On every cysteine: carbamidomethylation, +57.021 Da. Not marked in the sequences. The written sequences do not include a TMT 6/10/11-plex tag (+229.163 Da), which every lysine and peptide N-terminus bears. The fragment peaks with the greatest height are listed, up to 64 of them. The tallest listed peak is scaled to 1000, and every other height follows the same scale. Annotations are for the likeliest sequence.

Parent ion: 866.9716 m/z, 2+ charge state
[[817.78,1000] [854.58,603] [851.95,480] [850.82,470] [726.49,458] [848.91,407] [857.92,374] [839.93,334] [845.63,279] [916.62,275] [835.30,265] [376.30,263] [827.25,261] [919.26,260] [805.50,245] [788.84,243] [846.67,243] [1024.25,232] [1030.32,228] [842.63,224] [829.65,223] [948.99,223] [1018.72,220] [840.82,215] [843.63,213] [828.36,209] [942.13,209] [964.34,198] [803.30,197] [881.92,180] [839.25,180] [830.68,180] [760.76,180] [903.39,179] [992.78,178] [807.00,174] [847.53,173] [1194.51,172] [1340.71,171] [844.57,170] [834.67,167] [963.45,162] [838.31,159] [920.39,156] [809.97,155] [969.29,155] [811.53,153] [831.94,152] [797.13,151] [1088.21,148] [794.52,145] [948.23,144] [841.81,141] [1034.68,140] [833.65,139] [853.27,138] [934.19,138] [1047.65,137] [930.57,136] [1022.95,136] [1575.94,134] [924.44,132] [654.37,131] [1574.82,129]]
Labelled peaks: 376.30 = y1 +K, 803.30 = y4 +YTY, 916.62 = y5 +L, 654.37 = b3 +YFN, 930.57 = b5 +YL, 1194.51 = b7 +YT, 1340.71 = y8 or b8-NH3, 857.92 = prec-H2O++
Top hit: YFNYLYTYK [0.90]
Intensity explained: 12%
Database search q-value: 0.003

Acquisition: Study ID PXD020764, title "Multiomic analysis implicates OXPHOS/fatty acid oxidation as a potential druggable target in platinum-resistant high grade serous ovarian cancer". Organism: Homo sapiens. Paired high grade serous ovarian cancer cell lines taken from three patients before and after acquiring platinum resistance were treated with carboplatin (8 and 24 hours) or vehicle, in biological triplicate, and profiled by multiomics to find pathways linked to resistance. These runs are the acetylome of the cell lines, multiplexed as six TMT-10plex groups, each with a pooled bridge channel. Recorded for this sample: material: cells; health: high grade serous ovarian cancer; extract: acetyl-lysine peptide enrichment (acetylome); multiplexed conditions: cell line pairs (platinum-sensitive and resistant), carboplatin 8 h, 24 h or vehicle, plus bridge channel. Enzyme: trypsin. The fragmentation method was CID, and the measurements were made on Orbitrap Fusion. Fragments were measured at unit resolution, so match them within 0.5 m/z.